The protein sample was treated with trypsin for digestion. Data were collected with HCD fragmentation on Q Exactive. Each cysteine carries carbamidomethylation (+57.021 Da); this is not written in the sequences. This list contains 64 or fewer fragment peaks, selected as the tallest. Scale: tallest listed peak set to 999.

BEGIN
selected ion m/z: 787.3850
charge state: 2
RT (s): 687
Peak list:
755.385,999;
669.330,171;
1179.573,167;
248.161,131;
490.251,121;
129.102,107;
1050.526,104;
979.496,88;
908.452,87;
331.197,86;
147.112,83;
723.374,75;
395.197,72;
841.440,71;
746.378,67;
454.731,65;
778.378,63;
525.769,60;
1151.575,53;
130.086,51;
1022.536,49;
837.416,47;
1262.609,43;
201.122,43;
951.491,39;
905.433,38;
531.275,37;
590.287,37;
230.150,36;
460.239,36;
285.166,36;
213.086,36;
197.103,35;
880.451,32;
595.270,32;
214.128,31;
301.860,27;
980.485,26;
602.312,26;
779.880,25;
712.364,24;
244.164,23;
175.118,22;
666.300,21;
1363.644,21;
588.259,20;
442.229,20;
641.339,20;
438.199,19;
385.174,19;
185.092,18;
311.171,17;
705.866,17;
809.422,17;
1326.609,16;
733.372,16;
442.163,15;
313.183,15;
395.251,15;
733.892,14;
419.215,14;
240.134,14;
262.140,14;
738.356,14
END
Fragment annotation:
mz,ion
147.11,y1 +K
248.16,y2 +T
395.20,y3 +M[Oxidation]
595.27,y5 +AE
666.30,y6 +A
905.43,y9 +PAA
214.13,b2 +GR
285.17,b3 +A
669.33,b7
837.42,b9 +PA
419.22,b9(2+)
908.45,b10 +A
454.73,b10(2+)
979.50,b11 +A
490.25,b11(2+)
1050.53,b12 +A
525.77,b12(2+)
1179.57,b13 +E
590.29,b13(2+)
1326.61,b14 +M[Oxidation]
129.10,y1-H2O
130.09,y1-NH3
230.15,y2-H2O
331.20,y3-CH4SO
460.24,y4-CH4SO
531.28,y5-CH4SO
602.31,y6-CH4SO
841.44,y9-CH4SO
588.26,y12-NH3(2+)
197.10,b2-NH3
1262.61,b14-CH4SO
641.34,a7
809.42,a9
1022.54,a12
1151.58,a13
755.39,prec-CH4SO(2+)
778.38,prec-H2O(2+)
240.13,internal-PAA
311.17,internal-PAAA
Ranking: {"GRAPTGEPAAAAEM[Oxidation]TK": "very strong"}
Mods: oxidation on M14
Formula: C64H108N20O24S
Theoretical neutral mass: 1572.7566 Da
Precursor error: -0.7 ppm
Explained intensity: 83%
Bond coverage: 10 of 15
Observed mass: 1572.755 Da
Order taken from the database: G1-R2, P4-E7, P8-A9